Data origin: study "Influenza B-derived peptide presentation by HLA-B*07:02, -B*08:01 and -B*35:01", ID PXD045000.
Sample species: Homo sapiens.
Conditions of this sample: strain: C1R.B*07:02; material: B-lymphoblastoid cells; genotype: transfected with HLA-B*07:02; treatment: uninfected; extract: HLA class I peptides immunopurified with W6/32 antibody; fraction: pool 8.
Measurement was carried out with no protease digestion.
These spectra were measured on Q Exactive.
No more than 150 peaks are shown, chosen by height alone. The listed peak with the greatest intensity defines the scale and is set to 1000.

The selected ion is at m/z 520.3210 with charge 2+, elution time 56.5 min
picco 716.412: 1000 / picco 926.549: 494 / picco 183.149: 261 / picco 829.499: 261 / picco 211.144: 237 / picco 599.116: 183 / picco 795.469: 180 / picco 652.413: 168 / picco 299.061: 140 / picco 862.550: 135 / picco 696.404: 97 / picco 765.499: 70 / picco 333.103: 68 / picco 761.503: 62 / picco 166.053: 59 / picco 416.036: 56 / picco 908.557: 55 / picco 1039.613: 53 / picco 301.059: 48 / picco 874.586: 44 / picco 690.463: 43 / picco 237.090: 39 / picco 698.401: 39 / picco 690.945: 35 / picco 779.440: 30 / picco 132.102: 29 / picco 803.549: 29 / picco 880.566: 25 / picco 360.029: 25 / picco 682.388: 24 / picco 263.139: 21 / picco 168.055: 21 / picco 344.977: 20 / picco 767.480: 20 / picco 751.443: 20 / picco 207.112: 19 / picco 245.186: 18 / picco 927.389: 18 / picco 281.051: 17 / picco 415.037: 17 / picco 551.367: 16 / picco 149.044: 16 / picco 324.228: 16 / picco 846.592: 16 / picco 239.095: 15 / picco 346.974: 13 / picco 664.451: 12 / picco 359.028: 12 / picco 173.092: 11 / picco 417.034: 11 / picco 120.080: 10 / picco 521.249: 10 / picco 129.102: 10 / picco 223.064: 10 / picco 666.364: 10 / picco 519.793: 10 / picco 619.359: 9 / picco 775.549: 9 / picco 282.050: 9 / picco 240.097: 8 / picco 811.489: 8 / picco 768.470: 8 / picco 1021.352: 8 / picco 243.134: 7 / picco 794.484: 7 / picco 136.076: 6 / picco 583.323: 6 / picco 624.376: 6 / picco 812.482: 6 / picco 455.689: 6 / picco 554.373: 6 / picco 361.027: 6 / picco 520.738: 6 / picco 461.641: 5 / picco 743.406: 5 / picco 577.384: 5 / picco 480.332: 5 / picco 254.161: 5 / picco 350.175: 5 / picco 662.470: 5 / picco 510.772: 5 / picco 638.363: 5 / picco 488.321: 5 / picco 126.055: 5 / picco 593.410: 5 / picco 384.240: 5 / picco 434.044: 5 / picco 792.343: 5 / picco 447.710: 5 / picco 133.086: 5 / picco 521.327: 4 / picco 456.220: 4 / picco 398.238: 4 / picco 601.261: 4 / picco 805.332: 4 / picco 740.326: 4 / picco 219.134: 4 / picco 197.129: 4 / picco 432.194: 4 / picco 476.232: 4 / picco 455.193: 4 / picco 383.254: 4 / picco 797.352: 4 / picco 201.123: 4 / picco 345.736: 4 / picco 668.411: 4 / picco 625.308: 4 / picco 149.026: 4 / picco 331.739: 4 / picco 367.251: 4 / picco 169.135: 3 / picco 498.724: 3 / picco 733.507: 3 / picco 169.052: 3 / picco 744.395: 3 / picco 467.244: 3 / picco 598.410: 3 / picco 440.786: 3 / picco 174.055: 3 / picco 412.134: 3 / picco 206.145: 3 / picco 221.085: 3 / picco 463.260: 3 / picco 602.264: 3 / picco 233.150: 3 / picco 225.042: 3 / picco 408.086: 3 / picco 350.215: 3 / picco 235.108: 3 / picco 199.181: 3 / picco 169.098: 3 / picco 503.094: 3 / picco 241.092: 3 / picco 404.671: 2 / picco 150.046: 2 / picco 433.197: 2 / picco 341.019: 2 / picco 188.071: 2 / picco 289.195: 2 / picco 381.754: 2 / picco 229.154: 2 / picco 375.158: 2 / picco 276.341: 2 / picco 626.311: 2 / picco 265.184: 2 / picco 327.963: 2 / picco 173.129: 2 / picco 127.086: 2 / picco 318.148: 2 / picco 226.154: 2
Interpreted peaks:
166.05,y1
173.09,y2-CH4SO
183.15,a2
211.14,b2
237.09,y2
254.16,internal-PR
289.20,b5²⁺
324.23,b3
345.74,b6²⁺
350.18,y3
463.26,y4
480.33,internal-LPRL
488.32,parent-CH4SO²⁺
551.37,internal-PRLLA
577.38,b5
619.36,y5
652.41,y6-CH4SO
662.47,a6
690.46,b6
716.41,y6
765.50,y7-CH4SO
803.55,b7
829.50,y7
846.59,a8
862.55,y8-CH4SO
874.59,b8
926.55,y8
ID: IPLPRLLAM[+15.9949]
Match confidence: confident
Modified residues: oxidation on M9
Calculated monoisotopic mass: 1038.6260 Da
Error: +1.4 ppm
Share of listed intensity explained: 62%
Protein match: Nucleolar pre-ribosomal-associated protein 1 (URB1, O60287)
Protein positions: 417-425
Taxon: Homo sapiens
Precursor neutral mass: 1038.627 Da